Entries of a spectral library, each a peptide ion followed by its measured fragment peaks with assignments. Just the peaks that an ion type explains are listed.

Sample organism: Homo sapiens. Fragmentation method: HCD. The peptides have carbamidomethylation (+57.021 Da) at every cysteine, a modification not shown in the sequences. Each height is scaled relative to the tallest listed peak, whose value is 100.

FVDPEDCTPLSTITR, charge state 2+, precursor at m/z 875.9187
102.056 13% [immonium E]
120.081 88% [immonium F]
133.044 6% [immonium C(cam)]
173.129 11% [internal-LS-CO]
175.119 21% [y1]
185.092 11% [internal-DP-CO]
197.129 8% [internal-TI-H2O]
199.108 16% [internal-TP]
201.124 16% [internal-LS]
213.087 12% [internal-DP]
215.140 12% [internal-TI]
219.150 53% [a2]
227.103 20% [internal-PE]
247.145 20% [b2]
276.166 9% [y2]
342.131 32% [internal-DPE]
362.172 13% [b3]
389.250 5% [y3]
457.159 14% [internal-DPED]
490.303 8% [y4]
502.162 5% [internal-PEDC]
577.334 14% [y5]
603.213 7% [internal-PEDCT]
686.339 6% [y12-H2O++]
695.338 33% [y12++]
787.469 100% [y7]
888.518 27% [y8]
1048.550 37% [y9]
1163.576 48% [y10]
1274.611 7% [y11-H2O]
1292.620 19% [y11]
1389.673 53% [y12]
1504.698 17% [y13]
Posterior probability: 99%